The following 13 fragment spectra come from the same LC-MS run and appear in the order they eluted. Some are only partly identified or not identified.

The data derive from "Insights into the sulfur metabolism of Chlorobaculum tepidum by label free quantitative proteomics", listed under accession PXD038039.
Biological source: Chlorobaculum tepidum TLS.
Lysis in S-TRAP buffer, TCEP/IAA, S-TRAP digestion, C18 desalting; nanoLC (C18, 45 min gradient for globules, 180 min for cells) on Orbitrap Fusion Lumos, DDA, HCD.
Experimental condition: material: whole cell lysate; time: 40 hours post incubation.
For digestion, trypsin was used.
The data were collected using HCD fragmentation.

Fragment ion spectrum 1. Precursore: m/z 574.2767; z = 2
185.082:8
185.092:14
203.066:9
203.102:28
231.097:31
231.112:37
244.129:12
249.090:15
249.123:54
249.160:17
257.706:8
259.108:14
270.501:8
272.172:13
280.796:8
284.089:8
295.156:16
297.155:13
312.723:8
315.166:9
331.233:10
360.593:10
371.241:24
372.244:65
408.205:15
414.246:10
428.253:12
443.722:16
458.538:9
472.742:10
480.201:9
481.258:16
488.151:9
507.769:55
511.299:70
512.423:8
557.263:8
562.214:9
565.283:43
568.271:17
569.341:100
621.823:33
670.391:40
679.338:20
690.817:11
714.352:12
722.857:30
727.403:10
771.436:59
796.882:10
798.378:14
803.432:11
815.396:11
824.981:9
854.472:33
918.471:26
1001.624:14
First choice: not identified

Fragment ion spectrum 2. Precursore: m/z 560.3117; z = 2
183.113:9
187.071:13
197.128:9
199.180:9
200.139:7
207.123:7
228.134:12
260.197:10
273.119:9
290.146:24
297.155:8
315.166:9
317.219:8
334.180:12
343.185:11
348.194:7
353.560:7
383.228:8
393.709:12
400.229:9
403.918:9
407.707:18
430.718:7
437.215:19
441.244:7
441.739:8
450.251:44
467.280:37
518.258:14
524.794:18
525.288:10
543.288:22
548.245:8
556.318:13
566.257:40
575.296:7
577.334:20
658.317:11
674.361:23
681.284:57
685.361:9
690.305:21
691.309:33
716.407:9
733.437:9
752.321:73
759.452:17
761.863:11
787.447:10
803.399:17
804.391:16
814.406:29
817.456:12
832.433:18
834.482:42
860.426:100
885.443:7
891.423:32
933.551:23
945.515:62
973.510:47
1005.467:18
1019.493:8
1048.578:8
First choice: GEVTM(ox)RAVLK (low); alternatively GEVTM(ox)RALVK (very low)
The order of two neighbouring residues is in doubt.
Ions assigned (best match): 860.426: b8; 945.515: a9; 973.510: b9; 834.482: y7; 467.280: y8 2+; 933.551: y8; 832.433: a8; 187.071: b2; 817.456: y7-NH3; 260.197: y2; 733.437: y6; 716.407: y6-NH3; 430.718: b8 2+
Probable co-eluting peptide: GVDRKEEIADEFDR, 3+, precursor 560.27. Ions: 290.146: y2; 437.215: y3; 556.318: b5; 566.257: y4; 681.284: y5; 685.361: b6; 752.321: y6; 814.406: b7

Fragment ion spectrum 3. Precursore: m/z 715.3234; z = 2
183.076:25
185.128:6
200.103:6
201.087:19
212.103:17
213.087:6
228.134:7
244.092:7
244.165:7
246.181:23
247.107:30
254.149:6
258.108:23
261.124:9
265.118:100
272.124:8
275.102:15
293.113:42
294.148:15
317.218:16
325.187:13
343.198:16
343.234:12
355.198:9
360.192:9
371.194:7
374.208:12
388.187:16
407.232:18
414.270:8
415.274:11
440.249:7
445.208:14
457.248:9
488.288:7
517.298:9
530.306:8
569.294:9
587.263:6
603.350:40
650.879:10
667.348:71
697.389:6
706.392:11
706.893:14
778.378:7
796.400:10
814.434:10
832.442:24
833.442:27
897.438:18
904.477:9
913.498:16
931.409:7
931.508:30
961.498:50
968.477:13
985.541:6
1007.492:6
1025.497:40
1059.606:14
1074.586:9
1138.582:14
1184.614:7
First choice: no peptide assigned
A peptide near this m/z would explain some peaks: EAGLKVDTVAEAVK, 2+, precursor 715.40. Ions: 201.087: b2; 246.181: y2; 258.108: b3; 317.218: y3; 371.194: b4; 517.298: y5; 814.434: b8; 832.442: y8; 913.498: b9; 931.508: y9; 1059.606: y10; 1184.614: b12

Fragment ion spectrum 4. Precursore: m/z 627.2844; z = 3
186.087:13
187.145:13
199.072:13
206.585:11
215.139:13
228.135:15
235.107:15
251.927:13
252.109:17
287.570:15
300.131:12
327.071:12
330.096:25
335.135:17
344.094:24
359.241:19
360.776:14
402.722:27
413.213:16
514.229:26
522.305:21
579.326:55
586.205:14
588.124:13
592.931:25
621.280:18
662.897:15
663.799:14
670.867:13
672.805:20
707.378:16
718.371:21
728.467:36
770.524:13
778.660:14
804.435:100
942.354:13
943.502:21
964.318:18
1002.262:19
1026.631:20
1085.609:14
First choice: unassigned

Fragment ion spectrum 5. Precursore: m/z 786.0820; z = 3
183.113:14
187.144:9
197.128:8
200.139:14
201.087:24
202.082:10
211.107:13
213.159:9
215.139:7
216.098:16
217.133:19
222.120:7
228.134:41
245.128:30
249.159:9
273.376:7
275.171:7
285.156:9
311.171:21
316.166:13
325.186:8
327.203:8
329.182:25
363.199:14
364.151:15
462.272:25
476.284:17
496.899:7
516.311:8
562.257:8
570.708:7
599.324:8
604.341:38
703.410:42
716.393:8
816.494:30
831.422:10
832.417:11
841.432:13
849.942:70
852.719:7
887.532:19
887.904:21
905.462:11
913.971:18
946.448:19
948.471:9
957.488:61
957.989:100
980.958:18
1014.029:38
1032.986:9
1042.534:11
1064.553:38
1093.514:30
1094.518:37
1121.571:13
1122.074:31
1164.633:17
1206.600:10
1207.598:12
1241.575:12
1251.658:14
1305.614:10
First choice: unassigned

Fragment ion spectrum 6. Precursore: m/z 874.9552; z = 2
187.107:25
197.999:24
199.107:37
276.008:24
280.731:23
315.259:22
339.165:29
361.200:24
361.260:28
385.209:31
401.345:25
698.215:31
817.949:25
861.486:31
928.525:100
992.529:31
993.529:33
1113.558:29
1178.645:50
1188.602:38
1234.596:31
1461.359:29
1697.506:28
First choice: no reliable match

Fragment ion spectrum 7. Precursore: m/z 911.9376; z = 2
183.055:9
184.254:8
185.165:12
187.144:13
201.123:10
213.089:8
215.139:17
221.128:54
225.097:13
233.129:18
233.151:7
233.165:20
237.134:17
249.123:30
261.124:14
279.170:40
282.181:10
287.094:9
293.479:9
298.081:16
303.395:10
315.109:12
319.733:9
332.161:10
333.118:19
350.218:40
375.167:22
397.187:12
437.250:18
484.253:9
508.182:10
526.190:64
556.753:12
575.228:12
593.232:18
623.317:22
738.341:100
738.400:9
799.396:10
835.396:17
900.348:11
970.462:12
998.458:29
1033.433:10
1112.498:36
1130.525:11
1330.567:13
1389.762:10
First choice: no reliable match

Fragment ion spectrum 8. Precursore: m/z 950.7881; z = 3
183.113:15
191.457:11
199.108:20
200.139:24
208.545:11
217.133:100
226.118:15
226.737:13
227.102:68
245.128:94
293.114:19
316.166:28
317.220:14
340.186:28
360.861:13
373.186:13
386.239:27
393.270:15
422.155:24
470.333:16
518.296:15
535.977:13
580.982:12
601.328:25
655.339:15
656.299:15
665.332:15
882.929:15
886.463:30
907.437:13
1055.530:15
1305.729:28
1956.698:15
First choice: unidentified

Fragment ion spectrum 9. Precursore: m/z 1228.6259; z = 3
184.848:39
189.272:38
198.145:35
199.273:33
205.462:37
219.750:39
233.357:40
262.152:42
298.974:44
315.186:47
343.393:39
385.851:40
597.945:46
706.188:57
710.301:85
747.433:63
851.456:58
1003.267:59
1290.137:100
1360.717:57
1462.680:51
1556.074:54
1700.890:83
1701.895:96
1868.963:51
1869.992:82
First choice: unidentified

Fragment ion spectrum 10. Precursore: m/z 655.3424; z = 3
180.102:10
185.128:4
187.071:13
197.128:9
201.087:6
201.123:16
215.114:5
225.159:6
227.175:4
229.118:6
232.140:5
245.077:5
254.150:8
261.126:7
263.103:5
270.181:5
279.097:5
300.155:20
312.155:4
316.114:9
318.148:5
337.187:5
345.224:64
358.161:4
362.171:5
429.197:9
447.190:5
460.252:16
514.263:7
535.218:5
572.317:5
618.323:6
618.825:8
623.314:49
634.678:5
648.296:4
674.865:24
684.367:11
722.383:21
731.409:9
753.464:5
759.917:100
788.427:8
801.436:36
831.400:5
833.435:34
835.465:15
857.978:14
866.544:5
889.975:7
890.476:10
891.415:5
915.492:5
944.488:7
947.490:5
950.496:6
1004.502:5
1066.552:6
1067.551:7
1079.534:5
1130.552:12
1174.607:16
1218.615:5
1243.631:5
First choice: not identified
A peptide near this m/z would explain some peaks: ADLM(ox)GIIREDLVYDLGR, 3+, precursor 655.68. Ions: 187.071: b2; 232.140: y2; 300.155: b3; 345.224: y3; 447.190: b4; 460.252: y4; 623.314: y5; 722.383: y6; 835.465: y7; 950.496: y8; 1079.534: y9; 1130.552: b10; 1243.631: b11

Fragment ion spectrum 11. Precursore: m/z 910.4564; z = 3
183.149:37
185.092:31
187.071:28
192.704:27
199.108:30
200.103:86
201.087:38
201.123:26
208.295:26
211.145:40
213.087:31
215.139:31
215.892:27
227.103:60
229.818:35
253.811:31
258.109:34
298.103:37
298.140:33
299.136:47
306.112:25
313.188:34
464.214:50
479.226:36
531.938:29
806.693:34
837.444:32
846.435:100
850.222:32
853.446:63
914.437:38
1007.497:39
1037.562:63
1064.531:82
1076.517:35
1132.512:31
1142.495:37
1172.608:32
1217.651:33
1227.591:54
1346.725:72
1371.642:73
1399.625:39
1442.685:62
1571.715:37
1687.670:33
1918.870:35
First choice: none found

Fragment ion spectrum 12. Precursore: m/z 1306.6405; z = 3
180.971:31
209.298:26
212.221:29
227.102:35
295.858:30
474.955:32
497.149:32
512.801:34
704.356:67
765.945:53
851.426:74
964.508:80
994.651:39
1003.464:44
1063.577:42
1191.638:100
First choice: no confident match

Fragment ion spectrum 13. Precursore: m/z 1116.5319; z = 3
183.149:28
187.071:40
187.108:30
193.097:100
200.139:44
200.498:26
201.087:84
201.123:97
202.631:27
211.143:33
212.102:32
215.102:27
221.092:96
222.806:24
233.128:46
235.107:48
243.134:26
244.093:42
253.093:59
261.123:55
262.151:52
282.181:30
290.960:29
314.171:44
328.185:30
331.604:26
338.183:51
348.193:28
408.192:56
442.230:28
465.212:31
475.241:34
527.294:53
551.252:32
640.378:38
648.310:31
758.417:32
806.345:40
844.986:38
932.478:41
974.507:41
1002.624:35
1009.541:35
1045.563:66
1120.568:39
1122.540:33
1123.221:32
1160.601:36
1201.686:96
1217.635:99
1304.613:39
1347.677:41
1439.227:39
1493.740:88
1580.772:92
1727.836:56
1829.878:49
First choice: no reliable match